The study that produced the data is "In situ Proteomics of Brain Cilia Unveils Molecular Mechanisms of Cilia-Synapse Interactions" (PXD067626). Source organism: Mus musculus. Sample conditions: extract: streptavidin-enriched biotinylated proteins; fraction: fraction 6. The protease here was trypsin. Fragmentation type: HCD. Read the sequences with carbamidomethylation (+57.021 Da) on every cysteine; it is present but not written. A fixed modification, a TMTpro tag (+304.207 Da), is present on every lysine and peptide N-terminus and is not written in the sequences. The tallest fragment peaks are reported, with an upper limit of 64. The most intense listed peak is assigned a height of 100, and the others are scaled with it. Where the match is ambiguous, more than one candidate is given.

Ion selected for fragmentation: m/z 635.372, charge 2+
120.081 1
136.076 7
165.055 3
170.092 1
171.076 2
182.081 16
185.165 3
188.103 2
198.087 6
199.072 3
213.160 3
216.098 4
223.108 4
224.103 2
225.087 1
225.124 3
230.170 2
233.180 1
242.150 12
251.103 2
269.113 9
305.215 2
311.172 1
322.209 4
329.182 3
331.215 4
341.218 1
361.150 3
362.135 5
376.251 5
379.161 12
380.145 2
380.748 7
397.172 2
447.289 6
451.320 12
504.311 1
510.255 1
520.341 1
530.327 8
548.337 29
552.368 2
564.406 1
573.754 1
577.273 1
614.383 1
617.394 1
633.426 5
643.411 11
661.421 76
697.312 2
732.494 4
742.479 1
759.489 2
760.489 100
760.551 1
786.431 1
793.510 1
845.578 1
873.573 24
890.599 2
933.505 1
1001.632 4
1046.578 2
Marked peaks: {"182.081": "y1 +Y", "269.113": "y2 +S", "397.172": "y3 +Q", "510.255": "y4 +I", "376.251": "b1 +A", "447.289": "b2 +A", "548.337": "b3 +T", "661.421": "b4 +I", "760.489": "b5 +V", "873.573": "b6 +I", "1001.632": "b7 +Q", "251.103": "y2-H2O", "379.161": "y3-H2O", "380.145": "y3-NH3", "530.327": "b3-H2O", "643.411": "b4-H2O", "742.479": "b5-H2O", "520.341": "a3", "633.426": "a4", "732.494": "a5", "845.578": "a6", "185.165": "IV-CO internal", "188.103": "QS-CO internal", "198.087": "QS-H2O internal", "213.160": "IV internal", "216.098": "QS internal", "242.150": "IQ internal", "311.172": "IQS-H2O internal", "329.182": "IQS internal", "341.218": "VIQ internal", "136.076": "Imm-Y", "305.215": "cleaved tag"}
First choice: AATIVIQSY, high
Calculated mass: 1268.7301 Da | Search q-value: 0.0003 | Termini: one end was not made by the enzyme